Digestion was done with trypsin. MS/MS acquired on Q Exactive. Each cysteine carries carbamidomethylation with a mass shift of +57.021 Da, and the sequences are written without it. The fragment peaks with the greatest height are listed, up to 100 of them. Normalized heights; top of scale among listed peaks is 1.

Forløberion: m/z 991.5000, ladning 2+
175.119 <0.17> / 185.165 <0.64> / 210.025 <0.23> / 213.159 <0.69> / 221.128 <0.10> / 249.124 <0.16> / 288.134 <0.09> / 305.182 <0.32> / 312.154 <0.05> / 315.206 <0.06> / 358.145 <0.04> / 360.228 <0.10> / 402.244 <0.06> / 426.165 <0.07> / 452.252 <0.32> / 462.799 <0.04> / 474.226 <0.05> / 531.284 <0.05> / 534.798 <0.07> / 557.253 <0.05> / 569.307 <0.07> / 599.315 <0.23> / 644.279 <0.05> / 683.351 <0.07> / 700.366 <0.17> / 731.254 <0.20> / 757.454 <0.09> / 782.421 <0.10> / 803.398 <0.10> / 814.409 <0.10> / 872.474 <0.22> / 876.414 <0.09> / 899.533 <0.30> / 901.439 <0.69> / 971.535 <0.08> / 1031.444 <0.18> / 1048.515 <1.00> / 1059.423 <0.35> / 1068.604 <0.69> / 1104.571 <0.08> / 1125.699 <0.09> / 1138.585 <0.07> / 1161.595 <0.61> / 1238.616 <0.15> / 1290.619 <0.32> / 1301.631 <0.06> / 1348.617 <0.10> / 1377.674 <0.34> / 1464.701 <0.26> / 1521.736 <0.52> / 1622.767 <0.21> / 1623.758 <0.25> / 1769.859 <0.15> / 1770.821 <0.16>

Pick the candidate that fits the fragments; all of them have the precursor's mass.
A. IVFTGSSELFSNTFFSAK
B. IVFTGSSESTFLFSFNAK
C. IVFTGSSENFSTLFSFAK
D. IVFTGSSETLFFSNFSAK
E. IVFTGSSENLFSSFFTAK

A, which is IVFTGSSELFSNTFFSAK. A count of matched b and y ions gives 16 for A, 9 for B, 11 for C, 11 for D and 11 for E.

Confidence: 99%
Peak assignments:
185.165	a2
213.159	b2
221.128	internal-FT-CO
249.124	internal-FT
305.182	y3
360.228	b3
452.252	y4
599.315	y5
700.366	y6
803.398	b8-H2O
814.409	y7
876.414	y16-H2O(2+)
901.439	y8
1048.515	y9
1161.595	y10
1290.619	y11
1377.674	y12
1464.701	y13
1521.736	y14
1622.767	y15
1623.758	y15 isotope
1769.859	y16